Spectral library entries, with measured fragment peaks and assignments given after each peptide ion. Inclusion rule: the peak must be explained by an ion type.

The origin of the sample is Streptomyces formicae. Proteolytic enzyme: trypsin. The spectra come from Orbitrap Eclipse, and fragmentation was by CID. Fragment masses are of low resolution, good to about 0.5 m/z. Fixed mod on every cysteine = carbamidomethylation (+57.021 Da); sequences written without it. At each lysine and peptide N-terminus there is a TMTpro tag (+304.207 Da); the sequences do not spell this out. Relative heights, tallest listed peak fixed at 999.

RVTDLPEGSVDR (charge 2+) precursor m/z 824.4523
461.27 : 31 b1
533.24 : 190 y5
630.42 : 27 b9 2+
737.45 : 82 b11 2+
759.35 : 106 y7
776.45 : 999 b4
777.41 : 78 b4 isotope
815.42 : 290 parent-H2O 2+
854.41 : 68 y8-H2O
872.43 : 938 y8
873.46 : 83 y8 isotope
889.55 : 39 b5
1115.65 : 198 b7
1187.59 : 51 y11
1473.80 : 413 b11
1474.68 : 66 b11 isotope
Assignment confidence: 0.99

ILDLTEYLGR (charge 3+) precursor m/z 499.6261
232.13 : 187 y2
319.29 : 20 y5 2+
345.21 : 152 y3
369.69 : 191 y6 2+
380.22 : 137 b4 2+
418.32 : 16 b1
426.15 : 39 y7 2+
430.74 : 436 b5 2+
486.25 : 517 b6-H2O 2+
493.75 : 999 parent-H2O 3+
508.26 : 435 y4
509.23 : 85 y4 isotope
576.83 : 162 b7 2+
633.40 : 409 b8 2+
637.32 : 294 y5
646.42 : 156 b3
647.37 : 43 b3 isotope
738.38 : 114 y6
739.31 : 41 y6 isotope
759.42 : 170 b4
760.42 : 62 b4 isotope
860.45 : 59 b5
989.53 : 51 b6
Assignment confidence: 0.99

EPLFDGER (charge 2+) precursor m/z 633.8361
361.16 : 816 y3
362.13 : 39 y3 isotope
434.29 : 446 b1
459.22 : 24 y4-NH3
476.22 : 35 y4
606.34 : 34 y5-NH3
624.91 : 244 parent-H2O 2+
644.42 : 82 b3
791.54 : 77 b4
792.50 : 24 b4 isotope
833.45 : 431 y7
834.40 : 57 y7 isotope
906.53 : 999 b5
907.48 : 99 b5 isotope
963.56 : 30 b6
1092.54 : 164 b7
1093.54 : 57 b7 isotope
Assignment confidence: 0.99

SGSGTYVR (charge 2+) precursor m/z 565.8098
175.08 : 143 y1
257.11 : 68 y2-NH3
392.22 : 133 b1
420.23 : 280 y3-NH3
536.16 : 106 b3
556.87 : 999 parent-H2O 2+
676.40 : 136 b5-H2O
694.33 : 299 b5
739.47 : 391 y7
857.44 : 632 b6
956.48 : 708 b7
957.39 : 53 b7 isotope
Assignment confidence: 0.95

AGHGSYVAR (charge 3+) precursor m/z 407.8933
285.62 : 352 b3 2+
314.15 : 150 b4 2+
357.68 : 105 b5 2+
395.21 : 42 y7 2+
401.99 : 999 parent-H2O 3+
433.28 : 239 b2
434.17 : 31 b2 isotope
439.22 : 30 b6 2+
488.78 : 32 b7 2+
508.32 : 103 y4
509.33 : 20 y4 isotope
524.29 : 36 b8 2+
570.40 : 27 b3
595.38 : 105 y5
596.39 : 24 y5 isotope
652.40 : 357 y6
653.35 : 85 y6 isotope
Assignment confidence: 0.99